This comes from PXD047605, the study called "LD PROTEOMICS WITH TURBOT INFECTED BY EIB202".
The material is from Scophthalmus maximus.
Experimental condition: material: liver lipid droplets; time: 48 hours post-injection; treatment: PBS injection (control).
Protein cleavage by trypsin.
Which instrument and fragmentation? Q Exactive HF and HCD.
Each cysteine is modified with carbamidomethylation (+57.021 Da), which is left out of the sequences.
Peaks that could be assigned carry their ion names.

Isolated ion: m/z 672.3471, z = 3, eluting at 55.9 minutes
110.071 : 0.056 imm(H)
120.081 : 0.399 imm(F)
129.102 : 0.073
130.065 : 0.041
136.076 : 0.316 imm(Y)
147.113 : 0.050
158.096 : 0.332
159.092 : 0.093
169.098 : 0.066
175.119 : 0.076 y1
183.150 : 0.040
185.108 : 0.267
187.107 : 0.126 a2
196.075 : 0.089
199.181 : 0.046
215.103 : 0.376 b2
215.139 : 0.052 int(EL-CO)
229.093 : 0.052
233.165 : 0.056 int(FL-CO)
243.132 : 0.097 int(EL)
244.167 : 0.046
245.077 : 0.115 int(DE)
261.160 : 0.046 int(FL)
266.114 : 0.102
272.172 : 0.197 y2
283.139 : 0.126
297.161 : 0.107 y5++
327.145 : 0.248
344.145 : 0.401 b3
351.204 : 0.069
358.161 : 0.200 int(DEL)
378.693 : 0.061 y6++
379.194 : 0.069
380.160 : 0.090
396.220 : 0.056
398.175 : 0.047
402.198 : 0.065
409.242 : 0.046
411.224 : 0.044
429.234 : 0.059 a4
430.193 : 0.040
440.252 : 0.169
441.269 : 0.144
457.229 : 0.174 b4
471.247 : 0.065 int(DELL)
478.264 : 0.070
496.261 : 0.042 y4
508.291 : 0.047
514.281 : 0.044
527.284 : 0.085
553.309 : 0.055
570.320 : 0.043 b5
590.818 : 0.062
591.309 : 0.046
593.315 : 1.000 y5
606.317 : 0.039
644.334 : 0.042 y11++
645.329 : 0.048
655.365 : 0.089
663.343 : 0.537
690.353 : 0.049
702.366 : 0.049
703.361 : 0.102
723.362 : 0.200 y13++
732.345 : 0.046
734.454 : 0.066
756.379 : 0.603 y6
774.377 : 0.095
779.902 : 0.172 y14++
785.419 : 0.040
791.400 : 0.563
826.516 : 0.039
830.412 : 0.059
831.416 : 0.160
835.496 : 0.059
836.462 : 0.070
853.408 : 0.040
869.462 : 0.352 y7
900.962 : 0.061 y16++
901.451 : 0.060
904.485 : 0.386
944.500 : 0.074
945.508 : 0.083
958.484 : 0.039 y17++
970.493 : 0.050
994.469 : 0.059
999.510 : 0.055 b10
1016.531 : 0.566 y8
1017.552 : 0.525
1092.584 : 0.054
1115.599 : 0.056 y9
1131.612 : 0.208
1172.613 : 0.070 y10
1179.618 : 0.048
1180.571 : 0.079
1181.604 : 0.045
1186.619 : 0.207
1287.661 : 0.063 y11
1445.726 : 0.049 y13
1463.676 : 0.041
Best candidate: VDELLGTDGVFLYPSHPR - 99%
Modifications: none
Precursor error: +1.7 ppm
Bond coverage: 15 of 17
Order not fixed by the main ion series: G6-T7, S15-H16